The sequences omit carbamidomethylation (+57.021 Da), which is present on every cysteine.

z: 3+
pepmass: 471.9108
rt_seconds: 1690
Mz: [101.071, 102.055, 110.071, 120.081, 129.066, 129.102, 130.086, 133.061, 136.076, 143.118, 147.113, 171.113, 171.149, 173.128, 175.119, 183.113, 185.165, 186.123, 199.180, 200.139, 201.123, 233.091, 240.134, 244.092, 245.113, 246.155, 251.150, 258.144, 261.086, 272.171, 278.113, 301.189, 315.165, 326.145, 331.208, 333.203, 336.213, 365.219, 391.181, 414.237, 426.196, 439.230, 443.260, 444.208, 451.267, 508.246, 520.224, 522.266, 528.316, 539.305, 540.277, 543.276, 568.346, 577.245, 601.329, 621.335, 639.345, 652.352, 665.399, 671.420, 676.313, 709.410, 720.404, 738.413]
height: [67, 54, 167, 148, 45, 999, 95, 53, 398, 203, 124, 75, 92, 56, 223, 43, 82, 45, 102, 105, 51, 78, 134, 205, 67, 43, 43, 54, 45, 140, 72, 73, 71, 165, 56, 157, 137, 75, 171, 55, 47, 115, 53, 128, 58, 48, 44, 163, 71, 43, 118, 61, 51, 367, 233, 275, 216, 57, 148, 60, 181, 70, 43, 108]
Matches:
  TSHITVVVGEKED | 0.99
Modified residues: none
Mass error: -2.9 ppm
Bonds covered: 8 of 12
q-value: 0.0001
Species: Moorella thermoacetica
Neutral mass: 1412.711 Da
Peak identities: 102.055 Imm-E; 110.071 Imm-H; 315.165 internal-GEK; 326.145 b_3; 391.181 y_3; 414.237 internal-VGEK; 439.230 b_4; 444.208 internal-GEKE; 451.267 internal-HITV; 520.224 y_4; 522.266 b_5-H2O; 540.277 b_5; 577.245 y_5; 621.335 b_6-H2O; 639.345 b_6; 676.313 y_6; 720.404 b_7-H2O; 738.413 b_7

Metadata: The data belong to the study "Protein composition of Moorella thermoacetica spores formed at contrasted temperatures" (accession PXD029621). Sample organism: Moorella thermoacetica ATCC 39073. Sample conditions: strain: ATCC 39073; material: spores; treatment: sporulation at 55 °C; medium: meat liver agar; extract: total spore protein extract. The proteins underwent trypsin digestion. The instrument was Exactive Plus, and the fragmentation method was HCD.